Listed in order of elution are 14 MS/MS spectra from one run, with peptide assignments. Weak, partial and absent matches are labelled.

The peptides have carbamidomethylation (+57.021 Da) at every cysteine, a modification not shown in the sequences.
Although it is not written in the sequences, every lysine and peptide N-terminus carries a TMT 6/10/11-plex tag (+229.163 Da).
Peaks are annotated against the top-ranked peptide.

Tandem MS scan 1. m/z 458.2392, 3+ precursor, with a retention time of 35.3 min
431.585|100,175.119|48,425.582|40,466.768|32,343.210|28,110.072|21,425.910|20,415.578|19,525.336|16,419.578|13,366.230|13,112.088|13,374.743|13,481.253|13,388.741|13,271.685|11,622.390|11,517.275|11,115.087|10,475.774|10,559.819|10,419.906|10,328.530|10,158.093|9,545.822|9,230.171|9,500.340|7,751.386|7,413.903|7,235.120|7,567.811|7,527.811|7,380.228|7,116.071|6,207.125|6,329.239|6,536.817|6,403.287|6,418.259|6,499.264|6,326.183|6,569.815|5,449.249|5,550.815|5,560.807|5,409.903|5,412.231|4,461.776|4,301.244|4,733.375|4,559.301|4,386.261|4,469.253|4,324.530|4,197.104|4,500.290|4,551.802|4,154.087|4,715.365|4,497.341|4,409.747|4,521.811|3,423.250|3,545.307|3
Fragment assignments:
- imm H, 110.072
- imm R-NH3, 112.088
- y1-NH3, 158.093
- y1, 175.119
- intact tag, 230.171
- b3²⁺, 271.685
- a1, 301.244
- y3-NH3, 326.183
- b1, 329.239
- y3, 343.210
- b5-NH3²⁺, 380.228
- b2, 386.261
- b5²⁺, 388.741
- y4-H3PO4, 412.231
- b6-H2O²⁺, 423.250
- parent-H3PO4³⁺, 425.582
- b7-H3PO4²⁺, 466.768
- y5-H3PO4, 499.264
- b3-NH3, 525.336
- b9-H3PO4²⁺, 550.815
- b4-NH3, 622.390
- y7-H3PO4, 733.375
Candidate sequences:
#1 VGRPHSS(ph)PAR, 0.90
#2 VGRPHS(ph)SPAR, 0.10
These differ only in where the modification sits.

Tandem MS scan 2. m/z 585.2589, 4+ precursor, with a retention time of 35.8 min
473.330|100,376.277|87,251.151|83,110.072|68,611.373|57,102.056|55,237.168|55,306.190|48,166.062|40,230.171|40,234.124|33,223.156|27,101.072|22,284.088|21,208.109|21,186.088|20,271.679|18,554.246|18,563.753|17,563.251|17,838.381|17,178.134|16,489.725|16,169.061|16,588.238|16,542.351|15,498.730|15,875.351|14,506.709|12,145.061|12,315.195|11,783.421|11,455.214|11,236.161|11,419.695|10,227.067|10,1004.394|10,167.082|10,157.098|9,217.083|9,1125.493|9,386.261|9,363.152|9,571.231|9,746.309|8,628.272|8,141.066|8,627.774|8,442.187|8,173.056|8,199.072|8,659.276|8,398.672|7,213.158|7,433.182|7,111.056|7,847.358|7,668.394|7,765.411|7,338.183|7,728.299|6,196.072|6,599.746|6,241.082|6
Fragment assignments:
- imm Q, 101.072
- imm E, 102.056
- intact tag, 230.171
- y7²⁺, 419.695
- y9-H2O²⁺, 489.725
- y9²⁺, 498.730
- y7, 838.381
Candidate sequences:
#1 EQS(ph)AAMSQEAASPATVQS(ph)R, 0.25
#2 EQSAAMSQEAAS(ph)PATVQS(ph)R, 0.10
#3 EQS(ph)AAMSQEAASPAT(ph)VQSR, 0.10
#4 EQSAAMSQEAAS(ph)PAT(ph)VQSR, 0.05
These differ only in where the modification sits.

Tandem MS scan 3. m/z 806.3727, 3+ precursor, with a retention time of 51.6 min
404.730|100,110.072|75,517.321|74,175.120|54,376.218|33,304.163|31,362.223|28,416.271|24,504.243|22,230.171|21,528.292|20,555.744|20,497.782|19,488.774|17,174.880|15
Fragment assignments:
- imm H, 110.072
- y1, 175.120
- intact tag, 230.171
- y2, 304.163
- b5²⁺, 376.218
- b6²⁺, 404.730
- b2, 416.271
- b8-H2O²⁺, 488.774
- b8²⁺, 497.782
- y4, 504.243
- b3, 517.321
- y10-H3PO4²⁺, 555.744
Candidate sequences:
#1 VSTPHGVSAGSHGS(ph)VEDAEER, 0.55
#2 VSTPHGVSAGS(ph)HGSVEDAEER, 0.20
#3 VSTPHGVS(ph)AGSHGSVEDAEER, 0.10
These differ only in where the modification sits.

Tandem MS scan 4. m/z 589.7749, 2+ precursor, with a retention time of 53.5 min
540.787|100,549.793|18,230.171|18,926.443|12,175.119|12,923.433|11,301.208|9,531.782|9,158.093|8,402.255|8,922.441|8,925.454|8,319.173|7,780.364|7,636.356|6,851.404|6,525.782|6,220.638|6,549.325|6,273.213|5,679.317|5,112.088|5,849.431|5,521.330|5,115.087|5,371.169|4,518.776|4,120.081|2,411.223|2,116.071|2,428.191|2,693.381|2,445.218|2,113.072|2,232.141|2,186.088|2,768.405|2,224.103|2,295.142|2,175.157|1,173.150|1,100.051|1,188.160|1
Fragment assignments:
- imm R-NH3, 112.088
- imm F, 120.081
- y1-NH3, 158.093
- y1, 175.119
- intact tag, 230.171
- y2, 232.141
- a1, 273.213
- b1, 301.208
- y3, 319.173
- b2, 402.255
- y5-H3PO4, 445.218
- a3, 521.330
- parent-H3PO4²⁺, 540.787
- b3, 549.325
- b4, 636.356
- y7-H3PO4, 679.317
- b5, 693.381
- y8-H3PO4, 780.364
- b7-H3PO4, 849.431
Candidate sequences:
#1 ATFSGS(ph)SGR, 0.90
#2 ATFSGSS(ph)GR, 0.10
These differ only in where the modification sits.

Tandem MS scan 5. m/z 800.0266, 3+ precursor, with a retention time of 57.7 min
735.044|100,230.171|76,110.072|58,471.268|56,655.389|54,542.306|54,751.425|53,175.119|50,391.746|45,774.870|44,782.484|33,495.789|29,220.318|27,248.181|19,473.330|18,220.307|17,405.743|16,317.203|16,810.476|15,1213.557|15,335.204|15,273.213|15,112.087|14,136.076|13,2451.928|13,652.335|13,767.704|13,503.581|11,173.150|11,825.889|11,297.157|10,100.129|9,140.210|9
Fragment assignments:
- imm H, 110.072
- imm R-NH3, 112.087
- y1, 175.119
- intact tag, 230.171
- int. PAQ, 297.157
- b5²⁺, 405.743
- y4, 471.268
- b7-H3PO4²⁺, 495.789
- y5, 542.306
- y6, 655.389
- a5, 782.484
- b5, 810.476
Candidate sequences:
#1 RHSSLPT(ph)ES(ph)DEDIAPAQR, 0.90

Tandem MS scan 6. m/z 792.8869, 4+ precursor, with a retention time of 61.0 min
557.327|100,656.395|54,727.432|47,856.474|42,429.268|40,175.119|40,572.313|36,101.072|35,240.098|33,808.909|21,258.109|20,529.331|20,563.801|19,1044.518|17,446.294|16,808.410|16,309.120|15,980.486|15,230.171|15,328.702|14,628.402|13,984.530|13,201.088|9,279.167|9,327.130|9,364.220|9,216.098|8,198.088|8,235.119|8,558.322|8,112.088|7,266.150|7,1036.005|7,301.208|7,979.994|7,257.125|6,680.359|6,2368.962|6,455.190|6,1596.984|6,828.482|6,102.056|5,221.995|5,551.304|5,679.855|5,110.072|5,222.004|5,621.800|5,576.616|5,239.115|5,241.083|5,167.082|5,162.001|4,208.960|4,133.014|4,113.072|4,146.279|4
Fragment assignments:
- imm Q, 101.072
- imm E, 102.056
- imm H, 110.072
- imm R-NH3, 112.088
- y1, 175.119
- int. QS-H2O, 198.088
- int. AE, 201.088
- int. QS, 216.098
- intact tag, 230.171
- int. PH, 235.119
- int. EQ-H2O, 240.098
- int. QQ, 257.125
- int. EQ, 258.109
- int. PPA, 266.150
- b1, 301.208
- b2, 429.268
- a3, 529.331
- b3, 557.327
- y4-NH3, 558.322
- y10-H3PO4²⁺, 572.313
- a4, 628.402
- b4, 656.395
- y13-H3PO4²⁺, 679.855
- y13-H3PO4²⁺ iso1, 680.359
- b5, 727.432
- y15-H3PO4²⁺, 808.410
- y15-H3PO4²⁺ iso1, 808.909
- a6, 828.482
- b6, 856.474
- y18-H3PO4²⁺, 979.994
- b7, 984.530
Candidate sequences:
#1 AQQVAEQQSQQEQGGTPPAPHS(ph)PFRR, 0.90

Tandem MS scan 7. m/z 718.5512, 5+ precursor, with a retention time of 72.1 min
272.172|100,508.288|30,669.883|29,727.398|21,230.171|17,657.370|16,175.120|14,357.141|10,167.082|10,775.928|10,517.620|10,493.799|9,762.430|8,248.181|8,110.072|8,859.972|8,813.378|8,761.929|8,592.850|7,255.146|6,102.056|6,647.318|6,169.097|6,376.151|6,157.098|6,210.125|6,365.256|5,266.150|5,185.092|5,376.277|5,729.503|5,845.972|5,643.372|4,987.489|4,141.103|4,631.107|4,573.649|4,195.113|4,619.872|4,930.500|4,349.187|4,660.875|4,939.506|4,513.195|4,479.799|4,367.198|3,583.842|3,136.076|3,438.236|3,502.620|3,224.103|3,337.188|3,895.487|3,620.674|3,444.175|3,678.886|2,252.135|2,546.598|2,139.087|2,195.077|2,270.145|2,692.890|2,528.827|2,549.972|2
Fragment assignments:
- imm E, 102.056
- imm Y, 136.076
- int. PA-CO, 141.103
- int. SP-CO, 157.098
- int. SP-H2O, 167.082
- int. PA, 169.097
- y1, 175.120
- int. SP, 185.092
- int. PP, 195.113
- intact tag, 230.171
- int. PAT-H2O, 252.135
- y2-NH3, 255.146
- int. PPA, 266.150
- int. PAT, 270.145
- y2, 272.172
- int. PPAA, 337.188
- int. PSGD, 357.141
- b3²⁺, 365.256
- int. PPAT, 367.198
- int. PYD, 376.151
- int. PPATA, 438.236
- int. PSGDS, 444.175
- b5²⁺, 493.799
- b7-H2O²⁺, 583.842
- b7²⁺, 592.850
- y5, 647.318
- b8²⁺, 657.370
- b9²⁺, 692.890
- b10-H3PO4²⁺, 727.398
- b3, 729.503
- b11-H3PO4²⁺, 775.928
- b13-H3PO4²⁺, 859.972
- b14-H3PO4²⁺, 895.487
- y9, 987.489
Candidate sequences:
#1 AAKPCPTEAS(ph)PPAASPSGDSSPPATAPYDPR, 0.90

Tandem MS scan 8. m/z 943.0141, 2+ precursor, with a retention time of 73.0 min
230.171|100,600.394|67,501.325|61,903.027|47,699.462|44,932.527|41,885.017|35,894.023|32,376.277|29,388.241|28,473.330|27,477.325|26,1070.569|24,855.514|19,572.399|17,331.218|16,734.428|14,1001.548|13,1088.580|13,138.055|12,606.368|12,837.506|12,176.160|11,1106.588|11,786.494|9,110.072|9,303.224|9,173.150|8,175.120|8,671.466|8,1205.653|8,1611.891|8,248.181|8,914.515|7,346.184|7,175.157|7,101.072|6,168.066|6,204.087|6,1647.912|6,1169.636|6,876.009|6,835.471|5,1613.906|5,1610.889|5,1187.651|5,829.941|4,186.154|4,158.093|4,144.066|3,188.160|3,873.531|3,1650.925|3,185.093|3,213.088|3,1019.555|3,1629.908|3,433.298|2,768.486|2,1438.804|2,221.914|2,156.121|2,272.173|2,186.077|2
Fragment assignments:
- imm Q, 101.072
- intact tag, 230.171
- a1, 303.224
- b1, 331.218
- y1, 376.277
- b2, 388.241
- a3, 473.330
- y2, 477.325
- b3, 501.325
- a4, 572.399
- b4, 600.394
- y3, 606.368
- a5, 671.466
- b5, 699.462
- y4, 734.428
- b6-H2O, 768.486
- b6, 786.494
- y5, 835.471
- b7-H3PO4, 855.514
- parent-H3PO4²⁺, 894.023
- y6-H2O, 914.515
- y6, 932.527
- y7-H3PO4, 1001.548
- y8-H3PO4, 1088.580
- y9-H3PO4, 1187.651
Candidate sequences:
#1 TGLVVSS(ph)PTQETK, 0.99

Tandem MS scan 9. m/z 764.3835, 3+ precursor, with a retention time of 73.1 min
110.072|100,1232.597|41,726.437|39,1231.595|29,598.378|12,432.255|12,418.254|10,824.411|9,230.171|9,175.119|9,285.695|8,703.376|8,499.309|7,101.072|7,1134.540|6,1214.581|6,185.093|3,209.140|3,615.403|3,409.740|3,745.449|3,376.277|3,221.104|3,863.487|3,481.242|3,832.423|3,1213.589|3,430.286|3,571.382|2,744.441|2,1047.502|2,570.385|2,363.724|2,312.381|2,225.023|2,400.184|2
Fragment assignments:
- imm Q, 101.072
- imm H, 110.072
- y1, 175.119
- int. PS, 185.093
- intact tag, 230.171
- int. PSSQ, 400.184
- b2, 430.286
- y4, 432.255
- b6²⁺, 481.242
- b3-H3PO4, 499.309
- b4-H3PO4, 598.378
- y7, 703.376
- b5-H3PO4, 726.437
- b5, 824.411
- y8, 832.423
- b6-H3PO4, 863.487
- y10, 1047.502
- y11, 1134.540
- y12-H2O, 1213.589
- y12-NH3, 1214.581
- y12, 1231.595
- y12 iso1, 1232.597
Candidate sequences:
#1 SLS(ph)VQHVPSSQEAAEGSIR, 0.90
#2 S(ph)LSVQHVPSSQEAAEGSIR, 0.05
These differ only in where the modification sits.

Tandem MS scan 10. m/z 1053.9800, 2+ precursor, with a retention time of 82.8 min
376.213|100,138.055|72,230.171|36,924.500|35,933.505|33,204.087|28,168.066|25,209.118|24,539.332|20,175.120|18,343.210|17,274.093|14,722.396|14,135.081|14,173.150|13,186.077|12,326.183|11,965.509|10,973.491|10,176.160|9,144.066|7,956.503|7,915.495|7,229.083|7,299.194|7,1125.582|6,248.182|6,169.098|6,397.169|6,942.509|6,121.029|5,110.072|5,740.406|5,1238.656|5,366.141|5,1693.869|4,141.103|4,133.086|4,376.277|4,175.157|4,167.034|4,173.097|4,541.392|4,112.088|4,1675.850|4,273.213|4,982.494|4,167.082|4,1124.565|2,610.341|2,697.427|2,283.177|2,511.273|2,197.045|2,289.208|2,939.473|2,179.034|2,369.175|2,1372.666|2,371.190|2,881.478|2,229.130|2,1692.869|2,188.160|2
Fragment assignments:
- imm R-NH3, 112.088
- y1, 175.120
- y2-NH3, 229.130
- intact tag, 230.171
- y3-NH3, 326.183
- y3, 343.210
- a1, 369.175
- b1, 397.169
- y5, 539.332
- y8-H3PO4, 722.396
- y12-H3PO4, 1124.565
Candidate sequences:
#1 S(ph)M(ox)EVLSVTDGGS(ph)PVPAR, 0.50
#2 S(ph)M(ox)EVLS(ph)VTDGGSPVPAR, 0.20
#3 S(ph)M(ox)EVLSVT(ph)DGGSPVPAR, 0.15
These differ only in where the modification sits.

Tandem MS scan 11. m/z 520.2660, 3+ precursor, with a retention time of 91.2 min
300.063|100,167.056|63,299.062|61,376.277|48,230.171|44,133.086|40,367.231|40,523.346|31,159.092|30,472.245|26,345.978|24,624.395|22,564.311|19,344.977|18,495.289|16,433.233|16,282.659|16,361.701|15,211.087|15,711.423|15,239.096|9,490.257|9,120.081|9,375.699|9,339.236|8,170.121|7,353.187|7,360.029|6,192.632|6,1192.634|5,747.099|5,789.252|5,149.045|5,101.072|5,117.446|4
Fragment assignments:
- imm Q, 101.072
- imm F, 120.081
- imm W, 159.092
- intact tag, 230.171
- b3-H3PO4²⁺, 282.659
- a1, 339.236
- b1, 367.231
- b4-H3PO4²⁺, 375.699
- y1, 376.277
- b2, 495.289
- y2, 523.346
- b3-H3PO4, 564.311
- y3, 624.395
- y4, 711.423
Candidate sequences:
#1 HQS(ph)WSTFK, 0.99

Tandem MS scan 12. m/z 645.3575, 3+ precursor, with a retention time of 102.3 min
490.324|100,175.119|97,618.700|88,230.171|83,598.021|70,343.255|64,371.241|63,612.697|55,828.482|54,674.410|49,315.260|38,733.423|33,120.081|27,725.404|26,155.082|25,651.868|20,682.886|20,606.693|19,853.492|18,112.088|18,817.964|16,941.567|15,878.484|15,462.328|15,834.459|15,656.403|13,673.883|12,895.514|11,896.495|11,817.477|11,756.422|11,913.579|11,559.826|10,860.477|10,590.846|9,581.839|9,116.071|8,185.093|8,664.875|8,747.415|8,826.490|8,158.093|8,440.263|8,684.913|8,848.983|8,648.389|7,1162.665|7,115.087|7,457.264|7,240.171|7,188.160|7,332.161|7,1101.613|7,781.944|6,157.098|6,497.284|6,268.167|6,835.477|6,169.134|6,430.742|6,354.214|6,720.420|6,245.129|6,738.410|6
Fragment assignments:
- imm R-NH3, 112.088
- imm F, 120.081
- int. PG, 155.082
- int. PS-CO, 157.098
- y1-NH3, 158.093
- y1, 175.119
- int. PS, 185.093
- intact tag, 230.171
- int. FP, 245.129
- int. PGL, 268.167
- a1, 315.260
- int. FPS, 332.161
- b1, 343.255
- y3-NH3, 354.214
- y3, 371.241
- y4-H3PO4, 440.263
- a2, 462.328
- b2, 490.324
- y11-H3PO4²⁺, 581.839
- parent-H3PO4³⁺, 612.697
- b10²⁺, 648.389
- b4-H2O, 656.403
- y13-H3PO4²⁺, 673.883
- b4, 674.410
- b12-H3PO4²⁺, 733.423
- y14-H3PO4²⁺, 747.415
- b13-H3PO4²⁺, 781.944
- b6, 828.482
- y8-H3PO4, 895.514
- a7, 913.579
- b7, 941.567
- y11-H3PO4, 1162.665
Candidate sequences:
#1 LFPSPGLPTRTS(ph)PVR, 0.95

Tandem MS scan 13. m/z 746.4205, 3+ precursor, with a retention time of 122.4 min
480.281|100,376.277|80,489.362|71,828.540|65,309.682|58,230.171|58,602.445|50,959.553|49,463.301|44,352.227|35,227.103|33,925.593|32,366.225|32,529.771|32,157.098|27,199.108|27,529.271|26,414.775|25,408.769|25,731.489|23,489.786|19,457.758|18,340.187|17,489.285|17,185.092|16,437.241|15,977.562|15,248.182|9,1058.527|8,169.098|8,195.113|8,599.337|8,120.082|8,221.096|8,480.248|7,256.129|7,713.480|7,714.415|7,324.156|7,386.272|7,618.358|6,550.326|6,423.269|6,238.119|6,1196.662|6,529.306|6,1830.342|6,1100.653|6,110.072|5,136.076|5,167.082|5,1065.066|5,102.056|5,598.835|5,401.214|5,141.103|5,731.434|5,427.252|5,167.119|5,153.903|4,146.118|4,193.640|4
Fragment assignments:
- imm E, 102.056
- imm Y, 136.076
- int. PA-CO, 141.103
- int. SP-CO, 157.098
- int. SP-H2O, 167.082
- int. PP-CO, 167.119
- int. PA, 169.098
- int. SP, 185.092
- b1²⁺, 193.640
- int. PP, 195.113
- int. PE-CO, 199.108
- int. PE, 227.103
- intact tag, 230.171
- int. PAS-H2O, 238.119
- int. PAS, 256.129
- b3-H3PO4²⁺, 309.682
- int. PPE, 324.156
- int. PEL, 340.187
- b4-H3PO4²⁺, 366.225
- y1, 376.277
- b1, 386.272
- y5²⁺, 414.775
- int. PPEL, 437.241
- y6²⁺, 463.301
- b6-H3PO4²⁺, 480.281
- y2, 489.362
- b6²⁺, 529.271
- b6²⁺ iso1, 529.771
- int. PPELL, 550.326
- y3, 602.445
- b3-H3PO4, 618.358
- y4-H2O, 713.480
- y4, 731.489
- y5, 828.540
- y6, 925.593
- b6-H3PO4, 959.553
Candidate sequences:
#1 RYS(ph)LIDPASPPELLK, 0.99

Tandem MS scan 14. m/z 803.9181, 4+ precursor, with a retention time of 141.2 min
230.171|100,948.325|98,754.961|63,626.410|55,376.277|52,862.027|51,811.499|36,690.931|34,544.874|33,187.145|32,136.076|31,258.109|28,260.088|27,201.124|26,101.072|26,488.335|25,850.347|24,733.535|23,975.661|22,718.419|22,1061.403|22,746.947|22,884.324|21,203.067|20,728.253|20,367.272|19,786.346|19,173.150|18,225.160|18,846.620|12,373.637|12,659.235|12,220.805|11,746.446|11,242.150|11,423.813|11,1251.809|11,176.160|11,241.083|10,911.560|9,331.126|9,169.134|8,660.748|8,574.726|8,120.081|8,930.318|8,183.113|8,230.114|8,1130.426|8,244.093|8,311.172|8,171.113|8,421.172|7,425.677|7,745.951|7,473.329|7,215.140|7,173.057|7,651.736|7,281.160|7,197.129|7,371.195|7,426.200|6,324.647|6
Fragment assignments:
- imm Q, 101.072
- imm Y, 136.076
- int. AV, 171.113
- int. DG, 173.057
- int. LS-H2O, 183.113
- int. TL-CO, 187.145
- int. TL-H2O, 197.129
- int. LS, 201.124
- int. DS, 203.067
- int. TL, 215.140
- int. QE-CO, 230.114
- intact tag, 230.171
- int. LQ, 242.150
- int. DGA, 244.093
- int. QE, 258.109
- int. SDG, 260.088
- int. SDGA, 331.126
- y2²⁺, 367.272
- int. LQE, 371.195
- y1, 376.277
- int. QEY, 421.172
- y3²⁺, 423.813
- y4²⁺, 488.335
- y5²⁺, 544.874
- y6²⁺, 626.410
- b3, 659.235
- y7²⁺, 690.931
- b4-H2O, 728.253
- y2, 733.535
- y8-H2O²⁺, 745.951
- y8-NH3²⁺, 746.446
- y8²⁺, 754.961
- y9²⁺, 811.499
- y3, 846.620
- b6-H3PO4, 850.347
- y10²⁺, 862.027
- b6-CH4SO, 884.324
- y11²⁺, 911.560
- b6-H2O, 930.318
- b6, 948.325
- y4, 975.661
- b7, 1061.403
- b8-H2O, 1130.426
- y6, 1251.809
Candidate sequences:
#1 S(ph)M(ox)DSSDLSDGAVTLQEYLELKK, 0.98

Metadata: The biological source of the sample is Mus musculus. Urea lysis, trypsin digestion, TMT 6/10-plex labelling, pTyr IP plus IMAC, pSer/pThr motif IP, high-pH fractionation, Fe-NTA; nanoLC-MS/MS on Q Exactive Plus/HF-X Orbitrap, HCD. Sample details: method: TMT labelled, phosphopeptide enrichment, LC-MS/MS. Protease: trypsin. Fragmentation was done with HCD.